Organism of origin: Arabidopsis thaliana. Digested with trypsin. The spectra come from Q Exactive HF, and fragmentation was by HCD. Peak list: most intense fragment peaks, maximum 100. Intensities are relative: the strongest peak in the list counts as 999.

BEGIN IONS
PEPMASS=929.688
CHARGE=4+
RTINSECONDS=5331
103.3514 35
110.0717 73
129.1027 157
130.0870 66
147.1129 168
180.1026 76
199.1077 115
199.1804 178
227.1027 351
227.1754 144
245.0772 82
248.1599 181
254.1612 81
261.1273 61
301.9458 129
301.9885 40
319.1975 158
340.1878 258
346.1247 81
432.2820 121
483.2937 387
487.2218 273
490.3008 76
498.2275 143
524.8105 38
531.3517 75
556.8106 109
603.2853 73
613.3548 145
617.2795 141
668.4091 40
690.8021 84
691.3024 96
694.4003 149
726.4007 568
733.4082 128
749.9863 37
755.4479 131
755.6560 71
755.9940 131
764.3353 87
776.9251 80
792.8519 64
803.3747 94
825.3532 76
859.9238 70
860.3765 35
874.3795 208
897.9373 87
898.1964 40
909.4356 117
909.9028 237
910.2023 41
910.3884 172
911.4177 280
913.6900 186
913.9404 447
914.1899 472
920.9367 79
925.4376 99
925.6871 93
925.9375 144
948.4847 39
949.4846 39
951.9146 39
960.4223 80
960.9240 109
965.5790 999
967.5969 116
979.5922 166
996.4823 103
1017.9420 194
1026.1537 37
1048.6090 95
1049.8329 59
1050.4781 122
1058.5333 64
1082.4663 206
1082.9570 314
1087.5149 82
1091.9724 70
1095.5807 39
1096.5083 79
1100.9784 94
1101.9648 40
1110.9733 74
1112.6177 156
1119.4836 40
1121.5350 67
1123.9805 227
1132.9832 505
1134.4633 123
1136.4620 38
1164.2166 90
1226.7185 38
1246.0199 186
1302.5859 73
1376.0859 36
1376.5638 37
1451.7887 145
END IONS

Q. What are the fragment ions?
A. 147.1129: y1 +K | 248.1599: y2 +T | 319.1975: y3 +A | 432.2820: y4 +L | 531.3517: y5 +V | 668.4091: y6 +H | 755.4479: y7 +S | 965.5790: y9 +PL | 483.2937: y9++ | 1112.6177: y10 +M[+15.9949] | 556.8106: y10++ | 613.3548: y11++ +L | 1451.7887: y13 +PE | 726.4007: y13++ | 776.9251: y14++ +T | 949.4846: y17++ +TDE | 254.1612: b2 +RP | 498.2275: b4 +ED | 911.4177: b9 | 1096.5083: b11 +QG | 617.2795: b12++ +H | 690.8021: b13++ +M[+15.9949] | 764.3353: b14++ +F | 792.8519: b15++ +G | 874.3795: b16++ +Y | 909.9028: b17++ +A | 960.4223: b18++ +T | 1017.9420: b19++ +D | 1082.4663: b20++ +E | 1132.9832: b21++ +T | 755.6560: b21+++ | 1246.0199: b23++ +PE | 1302.5859: b24++ +L | 1376.0859: b25++ +M[+15.9949] | 129.1027: y1-H2O | 130.0870: y1-NH3 | 1048.6090: y10-CH4SO | 1095.5807: y10-NH3 | 524.8105: y10-CH4SO++ | 694.4003: y13-CH4SO++ | 951.9146: b18-NH3++ | 1123.9805: b21-H2O++ | 913.6900: parent-CH4SO++++ | 925.4376: parent-NH3++++ | 199.1077: int(TP) | 227.1027: int(PE) | 245.0772: int(ED) | 261.1273: int(LM[+15.9949]) | 340.1878: int(PEL) | 346.1247: int(TDE) | 487.2218: int(PELM[+15.9949]) | 110.0717: imm(H) | 691.3024: b13++ isotope | 755.9940: b21+++ isotope | 913.9404: parent-CH4SO++++ isotope | 914.1899: parent-CH4SO++++ 2nd isotope | 925.6871: parent-NH3++++ isotope | 925.9375: parent-NH3++++ 2nd isotope | 960.9240: b18++ isotope

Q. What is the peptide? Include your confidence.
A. RPEDIGAGDQGHM[+15.9949]FGYATDETPELM[+15.9949]PLSHVLATK
Posterior probability: 99%